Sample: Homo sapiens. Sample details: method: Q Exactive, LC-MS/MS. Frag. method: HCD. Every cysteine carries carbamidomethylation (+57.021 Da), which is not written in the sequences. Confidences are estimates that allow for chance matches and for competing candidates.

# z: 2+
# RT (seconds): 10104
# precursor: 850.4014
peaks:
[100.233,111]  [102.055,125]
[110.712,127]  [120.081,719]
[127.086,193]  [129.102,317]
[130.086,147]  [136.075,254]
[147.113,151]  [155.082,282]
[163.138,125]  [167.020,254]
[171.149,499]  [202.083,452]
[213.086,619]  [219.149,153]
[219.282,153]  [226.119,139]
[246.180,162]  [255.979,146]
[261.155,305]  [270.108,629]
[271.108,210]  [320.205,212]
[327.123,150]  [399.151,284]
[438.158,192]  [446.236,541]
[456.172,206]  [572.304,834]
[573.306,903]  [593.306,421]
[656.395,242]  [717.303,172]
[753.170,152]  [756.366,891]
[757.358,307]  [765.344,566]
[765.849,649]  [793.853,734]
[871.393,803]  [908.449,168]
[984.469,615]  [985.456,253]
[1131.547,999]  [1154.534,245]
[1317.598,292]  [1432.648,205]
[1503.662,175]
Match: IGPDGEFLDYFGQNK
Posterior probability: 99%
Share of listed intensity explained: 61%; Bond coverage: 12 of 14; Protein match: Protein SCO1 homolog, mitochondrial (SCO1, O75880); Observed mass: 1698.788 Da
Annotated peaks: 102.055 [Imm-E] | 120.081 [Imm-F] | 127.086 [int GP-CO] | 129.102 [y_1-H2O] | 130.086 [y_1-NH3] | 136.075 [Imm-Y] | 147.113 [y_1] | 155.082 [int GP] | 213.086 [int PD] | 261.155 [y_2] | 270.108 [int GPD] | 399.151 [int PDGE] | 446.236 [y_4] | 593.306 [y_5] | 756.366 [y_6] | 765.344 [y_13++] | 765.849 [y_13++ isotope] | 793.853 [y_14++] | 871.393 [y_7] | 984.469 [y_8] | 1131.547 [y_9] | 1317.598 [y_11] | 1432.648 [y_12]